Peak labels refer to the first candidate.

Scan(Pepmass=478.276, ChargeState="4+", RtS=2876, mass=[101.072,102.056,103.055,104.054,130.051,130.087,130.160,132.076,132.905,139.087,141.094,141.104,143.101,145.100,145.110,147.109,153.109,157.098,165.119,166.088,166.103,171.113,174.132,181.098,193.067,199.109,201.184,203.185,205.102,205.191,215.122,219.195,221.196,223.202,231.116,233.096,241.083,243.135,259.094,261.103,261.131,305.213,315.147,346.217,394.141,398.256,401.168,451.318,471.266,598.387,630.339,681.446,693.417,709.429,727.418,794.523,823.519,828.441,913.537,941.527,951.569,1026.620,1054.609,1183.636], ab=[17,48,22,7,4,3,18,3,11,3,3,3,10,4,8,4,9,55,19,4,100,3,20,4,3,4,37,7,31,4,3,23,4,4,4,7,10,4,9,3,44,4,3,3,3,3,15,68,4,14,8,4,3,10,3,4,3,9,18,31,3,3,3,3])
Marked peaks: 451.318 -> y1 +K[iTRAQ8plex], 598.387 -> y2 +F, 233.096 -> b2 +TM, 630.339 -> b5 +QLR, 828.441 -> b7 +PT, 941.527 -> b8 +L, 471.266 -> b8 2+, 1054.609 -> b9 +I, 205.102 -> a2, 1026.620 -> a9, 101.072 -> imm. Q, 102.056 -> imm. E, 104.054 -> imm. M, 305.213 -> cleaved tag
Leading candidate: TMQLRPTLIEEFK[iTRAQ8plex]
Match confidence: 0.90
PTMs: an iTRAQ 8-plex tag on K13 | Chemical formula: C79[13C]7H144N21[15N]O24S | Observed mass: 1909.075 Da | Residues whose order the peaks leave open: T1-M2, Q3-R5, P6-T7

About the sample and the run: Biological source: Ctenopharyngodon idella. Digestion was done with trypsin. What were the spectra measured on? Q Exactive.